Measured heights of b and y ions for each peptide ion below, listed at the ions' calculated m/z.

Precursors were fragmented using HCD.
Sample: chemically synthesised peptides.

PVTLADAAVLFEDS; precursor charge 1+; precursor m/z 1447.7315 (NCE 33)
838.467 = 26% b9; 739.398 = 98% b8; 668.361 = 63% b7; 597.324 = 88% b6
497.188 = 4% y4; 482.297 = 44% b5; 411.260 = 46% b4; 350.119 = 4% y3
298.176 = 100% b3; 197.128 = 33% b2

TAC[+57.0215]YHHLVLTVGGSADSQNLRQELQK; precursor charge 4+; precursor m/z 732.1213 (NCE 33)
1006.468 = 11% b19^2; 982.456 = 15% b8; 972.511 = 20% y18^2; 949.447 = 23% b18^2
918.464 = 8% y24^3; 915.969 = 18% y17^2; 883.388 = 17% b7; 865.445 = 32% y16^2
815.911 = 100% y15^2; 787.400 = 22% y14^2; 770.304 = 16% b6; 758.889 = 7% y13^2
715.373 = 10% y12^2; 705.353 = 3% b13^2; 679.855 = 9% y11^2; 676.843 = 3% b12^2
671.315 = 4% b19^3; 648.332 = 3% b11^2; 633.300 = 8% b18^3; 622.341 = 20% y10^2
598.798 = 13% b10^2; 548.274 = 20% b9^2; 517.298 = 3% y4; 491.732 = 39% b8^2
442.198 = 34% b7^2; 388.255 = 10% y3; 385.656 = 6% b6^2; 333.123 = 5% b3
275.171 = 10% y2; 173.092 = 13% b2; 147.113 = 35% y1

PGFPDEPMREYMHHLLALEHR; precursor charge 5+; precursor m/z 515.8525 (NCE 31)
988.569 = 16% y8; 851.510 = 21% y7; 794.340 = 28% b13^2; 758.702 = 100% y18^3
738.426 = 57% y6; 726.351 = 38% y17^3; 688.008 = 29% y16^3; 674.650 = 29% b17^3
650.971 = 19% b16^3; 644.994 = 30% y15^3; 625.342 = 57% y5; 613.276 = 28% b15^3
575.582 = 33% b14^3; 563.317 = 14% y9^2; 554.305 = 46% y4; 514.230 = 36% b5
494.788 = 29% y8^2; 441.220 = 71% y3; 426.259 = 9% y7^2; 399.203 = 9% b4
330.194 = 27% y8^3; 313.174 = 19% y5^2; 312.178 = 73% y2; 302.150 = 49% b3
277.656 = 11% y4^2; 175.119 = 40% y1; 156.593 = 16% y2^2; 155.081 = 84% b2

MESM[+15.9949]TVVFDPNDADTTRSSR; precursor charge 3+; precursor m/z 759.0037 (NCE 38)
1219.566 = 2% y11; 893.444 = 3% y8; 890.927 = 2% y16^2; 840.403 = 4% y15^2
822.406 = 2% y7; 790.869 = 9% y14^2; 741.334 = 7% y13^2; 707.379 = 7% y6
667.800 = 4% y12^2; 610.287 = 100% y11^2; 447.225 = 26% y8^2; 354.193 = 14% y6^2
349.183 = 4% y3; 348.122 = 7% b3; 262.151 = 1% y2; 261.090 = 12% b2
175.119 = 10% y1

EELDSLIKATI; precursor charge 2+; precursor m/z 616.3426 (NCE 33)
1100.583 = 5% b10; 999.536 = 12% b9; 973.593 = 20% y9; 860.509 = 37% y8
800.404 = 6% b7; 745.482 = 29% y7; 687.320 = 10% b6; 658.450 = 13% y6
574.235 = 5% b5; 545.366 = 46% y5; 500.271 = 3% b9^2; 487.203 = 3% b4
432.282 = 85% y4; 372.177 = 8% b3; 304.187 = 3% y3; 259.092 = 100% b2
233.150 = 36% y2; 132.102 = 30% y1

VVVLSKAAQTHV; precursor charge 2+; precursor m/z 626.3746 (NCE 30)
1152.674 = 2% y11; 1053.605 = 40% y10; 997.604 = 10% b10; 954.537 = 53% y9
896.556 = 6% b9; 841.453 = 70% y8; 768.498 = 4% b8; 754.421 = 25% y7
697.461 = 7% b7; 576.840 = 46% y11^2; 567.835 = 24% b11^2; 555.289 = 18% y5
527.306 = 100% y10^2; 498.329 = 7% b5; 484.251 = 7% y4; 477.772 = 37% y9^2
421.230 = 10% y8^2; 411.297 = 13% b4; 377.714 = 2% y7^2; 356.193 = 14% y3
298.213 = 70% b3; 255.145 = 28% y2; 199.144 = 86% b2

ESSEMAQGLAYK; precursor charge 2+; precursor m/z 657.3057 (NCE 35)
1097.530 = 16% y10; 1010.498 = 16% y9; 881.455 = 59% y8; 750.414 = 100% y7
679.377 = 37% y6; 551.319 = 62% y5; 494.297 = 16% y4; 381.213 = 61% y3
310.176 = 49% y2; 304.114 = 9% b3; 217.082 = 70% b2; 147.113 = 62% y1

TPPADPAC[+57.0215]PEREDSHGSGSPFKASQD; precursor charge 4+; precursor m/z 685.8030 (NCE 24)
1129.990 = 2% y21^2; 1080.496 = 2% y11; 1045.945 = 1% y19^2; 1023.474 = 1% y10
965.930 = 1% y18^2; 936.442 = 1% y9; 880.386 = 1% y25^3; 879.421 = 1% y8
848.035 = 100% y24^3; 830.855 = 1% b15^2; 827.036 = 1% b24^3; 815.684 = 6% y23^3
810.345 = 1% b8; 798.026 = 1% b23^3; 792.389 = 3% y7; 792.005 = 4% y22^3
774.347 = 1% b22^3; 762.325 = 1% b14^2; 753.663 = 14% y21^3; 731.648 = 1% b21^3
718.809 = 3% b13^2; 695.336 = 1% y6; 661.296 = 18% b12^2; 652.797 = 6% y13^2
650.275 = 3% b19^3; 609.281 = 1% y12^2; 602.257 = 1% b17^3; 554.239 = 1% b15^3
482.225 = 4% b5; 420.173 = 1% y4; 396.698 = 1% y7^2; 367.198 = 1% b4
349.135 = 1% y3; 296.160 = 1% b3; 262.103 = 1% y2; 199.108 = 23% b2
134.045 = 1% y1

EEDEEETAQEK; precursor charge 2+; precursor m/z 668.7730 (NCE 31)
1207.496 = 4% y10; 1078.453 = 83% y9; 963.427 = 35% y8; 834.384 = 100% y7
705.341 = 98% y6; 576.299 = 96% y5; 503.162 = 8% b4; 475.251 = 59% y4
404.214 = 29% y3; 374.119 = 29% b3; 276.155 = 31% y2; 259.092 = 45% b2
147.113 = 22% y1

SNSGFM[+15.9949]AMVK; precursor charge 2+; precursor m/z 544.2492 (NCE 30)
886.416 = 100% y8; 799.384 = 72% y7; 742.363 = 45% y6; 595.294 = 58% y5
493.204 = 2% b5; 448.259 = 15% y4; 443.712 = 7% y8^2; 377.222 = 10% y3
371.685 = 7% y6^2; 289.114 = 16% b3; 246.181 = 21% y2; 202.082 = 95% b2
147.113 = 34% y1

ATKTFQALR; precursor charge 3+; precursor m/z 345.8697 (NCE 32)
735.415 = 71% y6; 634.367 = 36% y5; 487.299 = 21% y4; 432.259 = 7% y7^2
402.235 = 5% b4; 359.240 = 52% y3; 288.203 = 23% y2; 175.119 = 100% y1
173.092 = 5% b2